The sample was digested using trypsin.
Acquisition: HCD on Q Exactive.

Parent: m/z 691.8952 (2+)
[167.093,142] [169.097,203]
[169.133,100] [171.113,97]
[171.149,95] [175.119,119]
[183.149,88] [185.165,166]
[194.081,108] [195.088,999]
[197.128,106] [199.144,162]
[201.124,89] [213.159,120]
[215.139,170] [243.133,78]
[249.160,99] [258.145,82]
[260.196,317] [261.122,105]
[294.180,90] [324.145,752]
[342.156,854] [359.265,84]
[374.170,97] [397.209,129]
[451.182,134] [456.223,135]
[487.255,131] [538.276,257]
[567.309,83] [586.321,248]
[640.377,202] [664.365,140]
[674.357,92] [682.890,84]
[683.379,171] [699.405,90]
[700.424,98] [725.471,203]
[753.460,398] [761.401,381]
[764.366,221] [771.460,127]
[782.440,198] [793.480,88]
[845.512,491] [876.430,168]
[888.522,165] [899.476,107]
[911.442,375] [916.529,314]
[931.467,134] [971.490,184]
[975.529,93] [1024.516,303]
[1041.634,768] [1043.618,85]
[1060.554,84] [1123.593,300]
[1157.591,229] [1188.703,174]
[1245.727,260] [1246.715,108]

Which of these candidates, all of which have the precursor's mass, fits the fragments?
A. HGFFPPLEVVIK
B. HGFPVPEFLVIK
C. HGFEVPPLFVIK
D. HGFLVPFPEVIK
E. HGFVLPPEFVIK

B: HGFPVPEFLVIK. Match counts for b and y ions: 9 for A, 14 for B, 10 for C, 9 for D and 9 for E.

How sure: 99%
Peak annotations: a2 (167.093); int. PV-28 (169.133); int. LV-28 (185.165); b2 (195.088); int. PV (197.128); int. LV (213.159); y2 (260.196); int. PVP (294.180); b3-18 (324.145); b3 (342.156); y3 (359.265); int. PEF (374.170); b8^2 (456.223); int. PEFL (487.255); b5 (538.276); int. PEFLV (586.321); parent-18^2 (682.890); parent-17^2 (683.379); int. PEFLVI (699.405); b7 (764.366); y7 (845.512); b8 (911.442); b9 (1024.516); y9 (1041.634); b10 (1123.593); y10 (1188.703); y11 (1245.727)
Probably mixed in: RLAELGIYPAIDPLESTSK [z=3] - b6 (640.377); b7 (753.460); y7 (761.401); y8 (876.430); b8 (916.529); y10 (1060.554)